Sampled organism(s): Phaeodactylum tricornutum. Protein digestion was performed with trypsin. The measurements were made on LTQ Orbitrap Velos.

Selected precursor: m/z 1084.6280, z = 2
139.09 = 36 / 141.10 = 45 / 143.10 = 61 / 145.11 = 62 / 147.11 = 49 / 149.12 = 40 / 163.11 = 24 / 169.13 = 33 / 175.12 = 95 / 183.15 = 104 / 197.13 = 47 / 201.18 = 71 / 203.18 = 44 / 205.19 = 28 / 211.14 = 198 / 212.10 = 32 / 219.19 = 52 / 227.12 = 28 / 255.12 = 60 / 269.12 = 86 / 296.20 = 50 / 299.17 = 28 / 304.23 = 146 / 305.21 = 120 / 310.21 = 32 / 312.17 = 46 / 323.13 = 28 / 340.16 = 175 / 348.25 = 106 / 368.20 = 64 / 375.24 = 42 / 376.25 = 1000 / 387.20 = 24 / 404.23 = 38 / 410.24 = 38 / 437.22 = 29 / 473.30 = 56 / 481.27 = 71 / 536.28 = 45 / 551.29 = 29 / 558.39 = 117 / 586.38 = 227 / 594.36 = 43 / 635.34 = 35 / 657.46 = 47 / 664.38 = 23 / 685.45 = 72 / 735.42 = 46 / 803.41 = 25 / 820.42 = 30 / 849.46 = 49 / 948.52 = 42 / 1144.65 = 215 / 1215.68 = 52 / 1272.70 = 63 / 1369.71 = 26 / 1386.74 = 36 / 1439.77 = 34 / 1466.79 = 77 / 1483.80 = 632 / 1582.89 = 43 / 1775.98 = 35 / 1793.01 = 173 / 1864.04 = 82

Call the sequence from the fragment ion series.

The uncharged mass of the precursor at m/z 1084.6280 (2+) is 2167.241 Da.

y series from the C-terminal end, starting value H2O + H+ (19.018):
y1 175.12: +156.10 = R
y3 404.23: +229.11 = a gap that fits Q + T (order open)
y4 551.29: +147.06 = F
y5 664.38: +113.09 = L/I
y6 735.42: +71.04 = A
y7 849.46: +114.04 = N
y8 948.52: +99.06 = V
y10 1144.65: +196.13 = a gap that fits P + V (order open)
y11 1215.68: +71.03 = A
y12 1272.70: +57.02 = G
y13 1386.74: +114.04 = N
y14 1483.80: +97.06 = P
y15 1582.89: +99.09 = V
Going from the last y ion to the whole peptide (MH+): 585.36 = an unresolved gap

b-ion ladder, read starting at the N-terminus, from a single proton (1.007):
b1 376.25: +375.24 = A with the terminal +304.21
b2 473.30: +97.05 = P
b3 586.38: +113.08 = L/I
b4 685.45: +99.07 = V

What the steps support is (itraq8)-APLVPNGA<196.13>VNALF<229.11>R; they leave the rest open. Mass does not tell L from I, so L stands for either.

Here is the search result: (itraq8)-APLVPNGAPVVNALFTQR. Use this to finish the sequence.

The gap of 196.13 is PV, calculated 196.121.
The gap of 229.11 is TQ, calculated 229.106.
Its calculated mass is 2167.242 Da, and the precursor gives 2167.241.

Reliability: 99%
Fragment assignments: internal VP-CO = 169.13, y1 = 175.12, internal PL-CO = 183.15, internal VP = 197.13, internal PL = 211.14, internal PN = 212.10, internal PNG = 269.12, internal PVV = 296.20, internal PLV = 310.21, internal PNGA = 340.16, a1 = 348.25, b1 = 376.25, y3-NH3 = 387.20, y3 = 404.23, internal PVVN = 410.24, internal PNGAP = 437.22, b2 = 473.30, internal PVVNA = 481.27, internal PNGAPV = 536.28, y4 = 551.29, a3 = 558.39, b3 = 586.38, internal PVVNAL = 594.36, a4 = 657.46, y5 = 664.38, b4 = 685.45, y6 = 735.42, y7 = 849.46, y8 = 948.52, y10 = 1144.65, y11 = 1215.68, y12 = 1272.70, y13-NH3 = 1369.71, y13 = 1386.74, y14-NH3 = 1466.79, y14 = 1483.80, y15 = 1582.89, y17-NH3 = 1775.98, y17 = 1793.01